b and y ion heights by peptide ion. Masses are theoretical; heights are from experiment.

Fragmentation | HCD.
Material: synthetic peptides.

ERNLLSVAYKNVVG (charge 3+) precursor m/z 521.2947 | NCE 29
175.108	22	y(2)+
257.143	5	b(4)++
313.685	3	b(5)++
357.201	11	b(6)++
400.194	8	b(3)+
442.253	4	b(8)++
513.278	42	b(4)+
516.314	12	y(5)+
523.785	4	b(9)++
587.833	13	b(10)++
626.362	40	b(5)+
644.854	91	b(11)++
679.377	25	y(6)+
694.388	100	b(12)++
713.394	38	b(6)+
750.414	26	y(7)+
812.462	35	b(7)+
849.483	3	y(8)+
883.500	23	b(8)+
936.515	8	y(9)+
1046.563	28	b(9)+
1174.658	6	b(10)+

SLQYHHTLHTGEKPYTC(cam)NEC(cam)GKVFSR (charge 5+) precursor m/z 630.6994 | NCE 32
175.119	52	y(1)+
201.123	75	b(2)+
262.151	20	y(2)+
329.182	30	b(3)+
347.206	9	y(6)++
409.219	89	y(3)+
419.522	8	y(10)+++
427.221	32	y(7)++
490.751	8	b(8)++
492.245	14	b(4)+
508.288	100	y(4)+
539.910	36	y(13)+++
548.764	13	y(9)++
559.281	24	b(9)++
625.622	20	y(15)+++
628.779	31	y(10)++
629.304	33	b(5)+
636.383	19	y(5)+
678.312	55	y(17)+++
679.303	72	y(11)++
685.323	21	b(17)+++
723.998	41	y(18)+++
760.835	28	y(12)++
766.352	32	b(19)+++
766.363	32	b(6)+
766.884	26	b(13)++
809.361	93	y(13)++
841.062	36	y(21)+++
853.435	40	y(7)+
966.441	16	y(16)++

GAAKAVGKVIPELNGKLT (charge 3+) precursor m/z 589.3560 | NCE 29
120.066	15	y(1)+
129.066	13	b(2)+
200.103	8	b(3)+
233.150	27	y(2)+
328.198	7	b(4)+
342.214	11	b(8)++
361.245	3	y(3)+
391.748	57	b(9)++
399.235	23	b(5)+
418.266	10	y(4)+
436.248	86	y(8)++
448.290	100	b(10)++
492.790	11	y(9)++
496.816	3	b(11)++
498.303	38	b(6)+
532.309	8	y(5)+
555.325	14	b(7)+
561.338	14	b(12)++
617.880	7	b(13)++
634.882	3	y(12)++
645.393	12	y(6)+
674.901	7	b(14)++
683.420	34	b(8)+
684.417	13	y(13)++
703.412	9	b(15)++
719.935	12	y(14)++
767.459	21	b(16)++
774.436	7	y(7)+
782.488	44	b(9)+
871.488	91	y(8)+
895.572	65	b(10)+
984.572	5	y(9)+
1234.752	2	b(13)+

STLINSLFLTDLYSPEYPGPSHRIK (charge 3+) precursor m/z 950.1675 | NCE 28
147.113	7	y(1)+
189.087	24	b(2)+
302.171	56	b(3)+
415.255	15	b(4)+
416.298	7	y(3)+
446.262	21	y(8)++
616.330	6	b(6)+
640.841	13	y(11)++
684.357	15	y(12)++
737.442	8	y(6)+
765.889	8	y(13)++
794.463	5	y(7)+
822.431	17	y(14)++
879.944	16	y(15)++
891.516	79	y(8)+
930.468	39	y(16)++
987.010	45	y(17)++
1054.579	21	y(9)+
1060.544	87	y(18)++
1117.086	27	y(19)++
1160.602	42	y(20)++
1217.624	100	y(21)++
1274.166	44	y(22)++
1280.675	57	y(11)+
1367.707	37	y(12)+
1530.770	17	y(13)+
1643.854	11	y(14)+
1758.881	7	y(15)+

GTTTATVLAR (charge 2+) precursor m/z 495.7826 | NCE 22
159.076	27	b(2)+
175.119	21	y(1)+
246.156	17	y(2)+
359.240	21	y(3)+
361.172	9	b(4)+
416.748	42	y(8)++
432.209	13	b(5)+
458.309	24	y(4)+
533.257	8	b(6)+
559.356	100	y(5)+
630.393	77	y(6)+
731.441	47	y(7)+
832.489	32	y(8)+

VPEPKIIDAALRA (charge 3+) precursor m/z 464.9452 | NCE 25
197.128	11	b(2)+
251.161	2	y(5)++
326.171	6	b(3)+
332.705	1	b(6)++
359.240	13	y(3)+
365.216	6	y(7)++
389.247	2	b(7)++
430.277	19	y(4)+
446.761	2	b(8)++
485.806	5	y(9)++
501.314	33	y(5)+
534.332	100	y(10)++
551.319	3	b(5)+
598.854	11	y(11)++
616.341	40	y(6)+
647.380	73	y(12)++
664.403	5	b(6)+
729.425	15	y(7)+
842.509	12	y(8)+
1067.657	6	y(10)+

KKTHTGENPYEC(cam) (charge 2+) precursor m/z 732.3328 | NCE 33
179.048	100	y(1)+
308.091	27	y(2)+
448.733	32	b(8)++
497.259	33	b(9)++
568.207	30	y(4)+
578.791	28	b(10)++
643.312	30	b(11)++
896.458	48	b(8)+
1285.617	32	b(11)+

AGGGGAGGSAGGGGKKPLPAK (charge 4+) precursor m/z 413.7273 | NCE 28
129.066	22	b(2)+
147.113	10	y(1)+
186.087	5	b(3)+
243.109	11	b(4)+
300.130	22	b(5)+
315.203	17	y(3)+
360.889	11	y(12)+++
371.167	10	b(6)+
389.900	9	y(13)+++
451.593	6	y(16)+++
476.801	16	y(10)++
502.599	7	b(20)+++
505.311	100	y(11)++
525.340	8	y(5)+
540.830	68	y(12)++
584.346	25	y(13)++
612.857	26	y(14)++
641.367	71	y(15)++
653.434	7	y(6)+
676.886	12	y(16)++
705.397	11	y(17)++
733.907	6	y(18)++

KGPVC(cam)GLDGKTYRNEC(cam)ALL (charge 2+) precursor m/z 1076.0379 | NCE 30
186.124	3	b(2)+
382.245	22	b(4)+
542.276	15	b(5)+
599.297	5	b(6)+
712.381	16	b(7)+
716.872	4	b(13)++
773.893	5	b(14)++
827.408	80	b(8)+
838.415	24	b(15)++
875.440	9	y(7)+
884.429	7	b(9)+
885.419	16	y(15)++
918.430	21	b(16)++
953.949	45	b(17)++
983.480	56	y(17)++
1010.491	100	b(18)++
1011.990	90	y(18)++
1038.504	15	y(8)+
1139.551	22	y(9)+
1267.646	7	y(10)+
1324.668	52	y(11)+
1439.695	10	y(12)+

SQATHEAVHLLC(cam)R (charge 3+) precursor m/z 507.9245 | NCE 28
175.119	5	y(1)+
216.098	33	b(2)+
287.135	9	b(3)+
335.150	4	y(2)+
349.692	14	y(5)++
388.183	2	b(4)+
399.226	2	y(6)++
434.745	3	y(7)++
448.234	15	y(3)+
481.228	16	b(9)++
499.266	18	y(8)++
537.770	6	b(10)++
561.318	23	y(4)+
567.795	27	y(9)++
594.312	3	b(11)++
618.319	30	y(10)++
653.838	100	y(11)++
674.327	4	b(12)++
698.377	14	y(5)+
725.321	5	b(7)+
797.445	4	y(6)+
824.390	12	b(8)+
868.482	7	y(7)+
997.525	4	y(8)+

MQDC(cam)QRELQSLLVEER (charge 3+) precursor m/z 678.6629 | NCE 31
175.119	9	y(1)+
260.106	17	b(2)+
304.162	16	y(2)+
375.133	5	b(3)+
433.204	9	y(3)+
474.687	7	b(7)++
531.229	5	b(8)++
532.273	29	y(4)+
595.258	5	b(9)++
638.774	5	b(10)++
645.357	41	y(5)+
750.412	6	y(12)++
758.441	14	y(6)+
830.428	29	y(13)++
845.473	39	y(7)+
887.941	100	y(14)++
948.366	5	b(7)+
951.971	27	y(15)++
973.531	15	y(8)+
1061.450	9	b(8)+
1086.615	1	y(9)+
1189.509	1	b(9)+
1215.658	2	y(10)+

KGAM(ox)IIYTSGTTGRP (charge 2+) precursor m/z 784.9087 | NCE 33
116.071	10	y(1)+
186.124	4	b(2)+
257.161	8	b(3)+
329.193	7	y(3)+
404.196	6	b(4)+
588.310	9	y(6)+
630.364	15	b(6)+
675.342	22	y(7)+
776.390	50	y(8)+
939.453	100	y(9)+
1052.537	70	y(10)+
1165.621	26	y(11)+
1440.715	7	y(14)+

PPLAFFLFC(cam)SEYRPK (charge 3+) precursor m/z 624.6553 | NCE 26
147.113	6	y(1)+
195.113	1	b(2)+
244.166	11	y(2)+
308.197	8	b(3)+
346.690	1	y(5)++
379.234	8	b(4)+
390.206	15	y(6)++
400.267	9	y(3)+
470.221	37	y(7)++
526.302	17	b(5)+
543.755	28	y(8)++
563.330	31	y(4)+
600.298	4	y(9)++
673.371	49	b(6)+
673.832	2	y(10)++
692.373	27	y(5)+
747.366	5	y(11)++
779.405	84	y(6)+
782.884	12	y(12)++
786.455	100	b(7)+
814.900	19	b(13)++
839.427	11	y(13)++
887.953	46	y(14)++
933.523	40	b(8)+
939.435	60	y(7)+
1086.504	20	y(8)+
1093.554	4	b(9)+
1180.586	2	b(10)+
1199.588	2	y(9)+

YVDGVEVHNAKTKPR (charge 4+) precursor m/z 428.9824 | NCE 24
175.119	1	y(1)+
251.161	1	y(4)++
263.139	10	b(2)+
272.168	1	y(7)+++
272.172	1	y(2)+
315.208	1	y(5)++
317.854	1	y(8)+++
350.727	1	y(6)++
350.877	3	y(9)+++
378.166	1	b(3)+
393.891	2	y(10)+++
400.267	1	y(3)+
407.748	2	y(7)++
426.914	5	y(11)+++
435.187	1	b(4)+
445.921	13	y(12)+++
476.278	8	y(8)++
484.264	100	y(13)+++
501.314	2	y(4)+
517.286	16	y(14)+++
525.812	9	y(9)++
534.256	1	b(5)+
590.333	22	y(10)++
629.409	1	y(5)+
639.867	2	y(11)++
663.298	1	b(6)+
668.378	4	y(12)++
700.446	1	y(6)+
725.892	4	y(13)++
814.489	1	y(7)+